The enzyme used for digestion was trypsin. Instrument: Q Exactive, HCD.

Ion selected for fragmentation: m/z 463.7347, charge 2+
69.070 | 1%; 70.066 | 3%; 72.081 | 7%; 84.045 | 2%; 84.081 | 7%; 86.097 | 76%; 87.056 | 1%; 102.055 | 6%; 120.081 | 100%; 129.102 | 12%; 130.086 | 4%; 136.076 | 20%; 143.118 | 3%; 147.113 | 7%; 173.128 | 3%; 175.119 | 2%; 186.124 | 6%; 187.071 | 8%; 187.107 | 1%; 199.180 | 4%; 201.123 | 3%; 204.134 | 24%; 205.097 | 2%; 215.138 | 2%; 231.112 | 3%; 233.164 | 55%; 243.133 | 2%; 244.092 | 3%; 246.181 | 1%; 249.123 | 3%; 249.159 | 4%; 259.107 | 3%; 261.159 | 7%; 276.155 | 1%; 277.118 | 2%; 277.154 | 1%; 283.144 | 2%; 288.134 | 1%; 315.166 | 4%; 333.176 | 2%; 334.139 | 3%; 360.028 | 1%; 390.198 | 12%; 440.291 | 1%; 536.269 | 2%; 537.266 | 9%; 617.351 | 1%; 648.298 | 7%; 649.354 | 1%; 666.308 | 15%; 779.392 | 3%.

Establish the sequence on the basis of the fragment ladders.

Precursor record: m/z 463.7347 | charge 2+ | neutral mass 925.455 Da.

y fragments, read from the C-terminus, starting with one water and one proton (19.018):
y1 147.113: +128.095 = K
y2 204.134: +57.021 = G
y3 333.176: +129.042 = E
y(n) 666.308: +333.132 = a gap that fits F + W, or M(+15.99) + W (order open)
y(n) 779.392: +113.084 = L/I
Subtract the last y ion from the whole peptide (MH+): 147.07 = F

From a start of one proton (1.007), the b ions read from the N-terminal end:
b2 261.159: +260.152 = a gap that fits F + L/I (order open)
b3 390.198: +129.039 = E
b4 537.266: +147.068 = F

Given the precursor mass, the b ion at 537.266 and the y ion at 333.176 break bonds that are 57.03 apart: G

With a calculated mass of 925.455 Da, FIEFGEGK is the matched peptide. Note that the steps do not separate L from I.

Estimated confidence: high
Matched peaks:
imm. E-H2O: 84.05
imm. K-NH3: 84.08
imm. L/I: 86.10
imm. E: 102.06
imm. F: 120.08
y1-H2O+: 129.10
y1-NH3+: 130.09
y1+: 147.11
y2-H2O+: 186.12
internal GE: 187.07
y2-NH3+: 187.11
y2+: 204.13
internal FG: 205.10
internal IE-CO: 215.14
a2+: 233.16
internal IE: 243.13
internal GEG: 244.09
internal EF-CO: 249.12
internal EF-H2O: 259.11
b2+: 261.16
internal EF: 277.12
y3-H2O+: 315.17
y3+: 333.18
internal EFG: 334.14
b3+: 390.20
b4+: 537.27
y6-H2O+: 648.30
y6+: 666.31
y7+: 779.39